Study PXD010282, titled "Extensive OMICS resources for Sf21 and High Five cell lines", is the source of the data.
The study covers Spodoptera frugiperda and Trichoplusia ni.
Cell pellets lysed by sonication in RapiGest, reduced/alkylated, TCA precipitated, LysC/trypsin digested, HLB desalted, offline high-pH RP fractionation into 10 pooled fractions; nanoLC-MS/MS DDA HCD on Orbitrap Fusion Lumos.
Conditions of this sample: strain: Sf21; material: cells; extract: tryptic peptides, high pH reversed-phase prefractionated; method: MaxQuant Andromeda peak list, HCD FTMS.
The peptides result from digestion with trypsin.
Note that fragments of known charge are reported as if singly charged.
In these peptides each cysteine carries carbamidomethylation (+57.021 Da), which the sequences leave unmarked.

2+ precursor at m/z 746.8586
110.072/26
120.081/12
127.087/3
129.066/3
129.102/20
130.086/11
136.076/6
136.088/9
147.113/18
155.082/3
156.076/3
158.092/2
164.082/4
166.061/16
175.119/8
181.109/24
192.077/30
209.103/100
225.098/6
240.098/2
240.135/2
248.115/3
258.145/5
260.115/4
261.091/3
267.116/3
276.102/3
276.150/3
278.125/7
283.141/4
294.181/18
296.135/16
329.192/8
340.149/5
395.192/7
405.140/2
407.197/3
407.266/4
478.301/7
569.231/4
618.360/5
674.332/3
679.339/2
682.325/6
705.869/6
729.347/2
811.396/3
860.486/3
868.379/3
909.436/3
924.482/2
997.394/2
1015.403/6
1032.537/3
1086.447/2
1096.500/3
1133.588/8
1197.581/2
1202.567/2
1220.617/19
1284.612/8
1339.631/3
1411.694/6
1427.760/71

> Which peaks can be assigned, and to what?
147.113	y1 +K
294.181	y2 +F
407.266	y3 +L
478.301	y4 +A
811.396	y7 +EGM[+15.9949]
924.482	y8 +I
1197.581	y11 +TGD
1284.612	y12 +S
209.103	b2 +AH
296.135	b3 +S
569.231	b6 +TGD
868.379	b9 +IEG
1086.447	b11 +M[+15.9949]A
129.102	y1-H2O
130.086	y1-NH3
618.360	y6-CH4SO
860.486	y8-CH4SO
1032.537	y10-CH4SO
1133.588	y11-CH4SO
1220.617	y12-CH4SO
278.125	b3-H2O
997.394	b10-H2O
181.109	a2
225.098	int. HS
276.102	int. GM[+15.9949]A
405.140	int. EGM[+15.9949]A
110.072	imm. H
120.081	imm. F

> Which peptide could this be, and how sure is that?
AHSTGDIEGM[+15.9949]ALFK
Estimated probability: 99%

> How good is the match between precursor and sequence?
Since the calculated m/z is 746.8587, the error works out to -0.1 ppm.

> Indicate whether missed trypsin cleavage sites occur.
None present.

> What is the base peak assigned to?
m/z 209.103, ion b2, the first 2 residues (AH), charge 1+.

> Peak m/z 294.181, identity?
The identity of the m/z 294.181 peak is y2: the last 2 residues (FK), charge 1+.